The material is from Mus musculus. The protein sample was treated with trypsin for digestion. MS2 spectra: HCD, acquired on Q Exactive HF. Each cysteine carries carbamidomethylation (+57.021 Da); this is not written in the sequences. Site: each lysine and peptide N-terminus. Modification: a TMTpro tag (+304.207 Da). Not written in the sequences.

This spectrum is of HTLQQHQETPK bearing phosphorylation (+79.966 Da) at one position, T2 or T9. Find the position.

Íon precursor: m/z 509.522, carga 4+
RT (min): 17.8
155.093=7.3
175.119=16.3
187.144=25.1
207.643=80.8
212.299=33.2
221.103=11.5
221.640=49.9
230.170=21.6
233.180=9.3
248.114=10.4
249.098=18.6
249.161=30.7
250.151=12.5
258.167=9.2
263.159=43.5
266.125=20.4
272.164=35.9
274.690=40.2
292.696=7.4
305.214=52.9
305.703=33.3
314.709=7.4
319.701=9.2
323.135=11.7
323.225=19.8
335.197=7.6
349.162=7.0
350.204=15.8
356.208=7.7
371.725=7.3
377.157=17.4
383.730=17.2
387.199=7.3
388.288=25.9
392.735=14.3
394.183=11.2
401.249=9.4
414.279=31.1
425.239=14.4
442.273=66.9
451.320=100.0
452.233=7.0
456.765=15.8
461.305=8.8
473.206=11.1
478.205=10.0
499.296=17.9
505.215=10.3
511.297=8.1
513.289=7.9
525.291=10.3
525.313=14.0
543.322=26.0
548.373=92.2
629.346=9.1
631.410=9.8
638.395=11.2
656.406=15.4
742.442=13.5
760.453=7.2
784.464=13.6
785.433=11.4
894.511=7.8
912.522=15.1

The residue carrying it is T9: HTLQQHQET(ph)PK. Agreement with b2^2 at 272.164, b5^2 at 456.765 and b2 at 543.322 is found for T9 but not for T2.

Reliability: 0.99
Explained peaks:
221.640 → b1^2
263.159 → b2-H2O^2
266.125 → QH internal
272.164 → b2^2
274.690 → y2^2
305.214 → cleaved tag
319.701 → b3-H2O^2
383.730 → b4-H2O^2
392.735 → b4^2
394.183 → QQH internal
414.279 → a1
442.273 → b1
451.320 → y1
456.765 → b5^2
513.289 → y6-H3PO4^2
525.291 → b6^2
525.313 → b2-H2O
543.322 → b2
548.373 → y2
631.410 → y3-H3PO4
638.395 → b3-H2O
656.406 → b3
760.453 → y4-H3PO4
784.464 → b4
894.511 → b5-H2O
912.522 → b5